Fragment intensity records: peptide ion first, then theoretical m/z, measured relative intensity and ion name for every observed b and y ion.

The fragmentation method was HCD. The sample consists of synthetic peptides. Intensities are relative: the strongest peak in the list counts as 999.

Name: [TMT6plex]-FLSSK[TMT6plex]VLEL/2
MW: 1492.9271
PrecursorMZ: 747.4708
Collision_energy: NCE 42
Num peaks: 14
132.102 20 y1
377.239 999 b1
490.323 480 b2
511.326 829 b5^2+
560.860 589 b6^2+
577.355 370 b3
617.402 380 b7^2+
664.387 230 b4
681.924 280 b8^2+
830.555 120 y5
917.587 140 y6
1004.619 250 y7
1021.645 30 b5
1117.703 140 y8

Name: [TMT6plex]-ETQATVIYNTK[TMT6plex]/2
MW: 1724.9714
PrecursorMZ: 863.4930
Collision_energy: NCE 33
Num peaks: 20
359.213 929 b1
376.276 579 y1
460.260 420 b2
477.323 470 y2
588.319 629 b3
591.366 579 y3
659.356 589 b4
754.430 999 y4
760.404 699 b5
859.472 869 b6
867.514 829 y5
966.582 350 y6
972.556 739 b7
1067.630 420 y7
1135.620 200 b8
1138.667 280 y8
1249.663 200 b9
1266.725 170 y9
1350.710 120 b10
1367.773 210 y10

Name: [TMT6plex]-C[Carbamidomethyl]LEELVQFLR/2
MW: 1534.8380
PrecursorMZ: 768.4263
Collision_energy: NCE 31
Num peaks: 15
175.119 799 y1
390.201 729 b1
503.285 340 b2
563.330 180 y4
632.328 440 b3
761.370 819 b4
775.482 410 y6
874.454 999 b5
904.525 649 y7
973.523 729 b6
1033.568 440 y8
1101.581 509 b7
1146.652 959 y9
1248.650 210 b8
1361.734 360 b9

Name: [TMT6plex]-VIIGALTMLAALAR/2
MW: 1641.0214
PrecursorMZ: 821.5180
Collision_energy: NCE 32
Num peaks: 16
175.119 380 y1
329.239 949 b1
442.323 999 b2
555.407 699 b3
612.428 180 b4
683.465 180 b5
796.549 190 b6
846.487 240 y8
897.597 100 b7
959.571 170 y9
1028.638 80 b8
1030.608 80 y10
1087.629 689 y11
1200.713 509 y12
1283.796 90 b11
1313.797 500 y13

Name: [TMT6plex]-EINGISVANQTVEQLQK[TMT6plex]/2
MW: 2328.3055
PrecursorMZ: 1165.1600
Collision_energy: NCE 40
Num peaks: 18
359.213 999 b1
376.276 779 y1
472.297 350 b2
504.334 350 y2
586.340 460 b3
617.418 320 y3
643.361 769 b4
745.477 160 y4
756.445 509 b5
843.477 579 b6
874.520 220 y5
942.546 240 b7
1013.583 150 b8
1074.636 110 y7
1127.626 140 b9
1202.694 100 y8
1316.737 70 y9
1356.732 80 b11

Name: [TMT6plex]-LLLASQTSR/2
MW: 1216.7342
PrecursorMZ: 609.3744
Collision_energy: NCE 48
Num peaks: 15
175.119 659 y1
246.132 10 y4^2+
262.151 180 y2
343.254 999 b1
363.199 90 y3
456.338 819 b2
491.257 40 y4
569.422 470 b3
578.289 60 y5
640.460 240 b4
649.326 80 y6
727.492 60 b5
762.410 70 y7
855.550 10 b6
875.495 70 y8

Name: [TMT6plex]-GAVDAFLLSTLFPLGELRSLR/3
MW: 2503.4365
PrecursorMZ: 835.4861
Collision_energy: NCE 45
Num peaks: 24
120.081 559 imm. F
175.119 190 y1
287.192 70 b1
288.203 30 y2
322.714 30 y5^2+
358.229 140 b2
375.235 50 y3
457.297 100 b3
472.288 20 y8^2+
520.814 60 y9^2+
531.336 10 y4
572.324 739 b4
594.348 20 y10^2+
643.361 849 b5
790.430 999 b6
830.484 20 y7
903.514 370 b7
943.568 20 y8
1016.598 60 b8
1024.581 50 y18^2+
1040.621 70 y9
1103.630 20 b9
1187.690 40 y10
1488.853 10 y13

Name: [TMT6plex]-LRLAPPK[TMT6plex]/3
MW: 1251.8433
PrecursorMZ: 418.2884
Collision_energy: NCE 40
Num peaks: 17
237.168 110 y2^2+
250.181 659 b2^2+
285.694 110 y3^2+
306.723 80 b3^2+
342.242 130 b4^2+
343.254 170 b1
376.276 539 y1
390.768 170 b5^2+
439.295 40 b6^2+
455.805 10 y6^2+
473.328 999 y2
499.355 120 b2
570.381 280 y3
612.439 60 b3
641.418 70 y4
683.477 80 b4
754.502 20 y5

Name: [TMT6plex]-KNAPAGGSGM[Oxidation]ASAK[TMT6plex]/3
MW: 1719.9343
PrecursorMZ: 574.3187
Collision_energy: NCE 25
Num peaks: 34
320.703 76 b4^2+
356.221 51 b5^2+
376.276 367 y1
376.712 139 y5^2+
384.732 51 b6^2+
405.223 101 y6^2+
413.243 114 b7^2+
447.313 544 y2
448.739 76 y7^2+
456.759 164 b8^2+
472.308 101 b2
477.250 139 y8^2+
485.269 278 b9^2+
505.761 228 y9^2+
534.345 999 y3
541.279 38 y10^2+
543.345 480 b3
558.787 493 b10^2+
589.805 468 y11^2+
594.306 367 b11^2+
605.382 645 y4
625.324 76 y12^2+
637.822 152 b12^2+
711.435 291 b5
752.417 139 y5
768.457 152 b6
809.439 177 y6
825.478 152 b7
896.471 63 y7
912.510 202 b8
953.492 76 y8
969.531 152 b9
1010.514 89 y9
1081.551 51 y10

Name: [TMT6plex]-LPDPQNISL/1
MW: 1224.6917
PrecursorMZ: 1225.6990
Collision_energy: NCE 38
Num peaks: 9
343.254 729 b1
440.307 50 b2
555.334 999 b3
652.387 10 b4
671.372 40 y6
780.445 40 b5
883.452 10 y8
894.488 100 b6
1007.572 20 b7

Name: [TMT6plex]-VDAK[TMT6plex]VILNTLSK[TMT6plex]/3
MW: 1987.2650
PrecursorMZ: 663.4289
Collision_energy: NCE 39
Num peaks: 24
329.239 266 b1
376.276 633 y1
436.784 316 b4^2+
444.266 516 b2
463.308 566 y2
486.318 849 b5^2+
515.303 83 b3
542.860 999 b6^2+
576.392 366 y3
599.402 583 b7^2+
656.424 616 b8^2+
677.440 333 y4
706.948 300 b9^2+
737.492 50 y9^2+
763.490 117 b10^2+
773.011 333 y10^2+
791.482 400 y5
807.006 83 b11^2+
830.524 150 y11^2+
904.567 333 y6
971.629 50 b5
1017.651 100 y7
1084.713 33 b6
1116.719 67 y8

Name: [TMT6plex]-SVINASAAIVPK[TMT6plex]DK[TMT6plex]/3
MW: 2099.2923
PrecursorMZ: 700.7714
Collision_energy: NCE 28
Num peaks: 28
317.202 70 b1
376.276 320 y1
416.271 130 b2
473.310 999 y4^2+
491.303 40 y2
522.845 420 y5^2+
529.355 110 b3
579.387 110 y6^2+
614.905 100 y7^2+
643.398 70 b4
650.424 50 y8^2+
693.940 130 y9^2+
714.435 120 b5
729.458 90 y10^2+
786.480 150 y11^2+
801.467 60 b6
805.506 40 b12^2+
843.022 100 y12^2+
848.561 40 y3
863.019 310 b13^2+
872.504 100 b7
892.556 50 y13^2+
943.541 330 b8
945.613 819 y4
1044.682 150 y5
1056.625 160 b9
1155.693 110 b10
1157.766 40 y6

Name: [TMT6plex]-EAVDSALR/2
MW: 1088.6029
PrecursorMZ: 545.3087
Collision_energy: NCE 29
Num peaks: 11
175.119 350 y1
359.213 110 b1
430.250 50 b2
446.272 999 y4
529.318 60 b3
561.299 30 y5
644.345 939 b4
660.367 30 y6
731.405 210 y7
802.414 330 b6
915.498 200 b7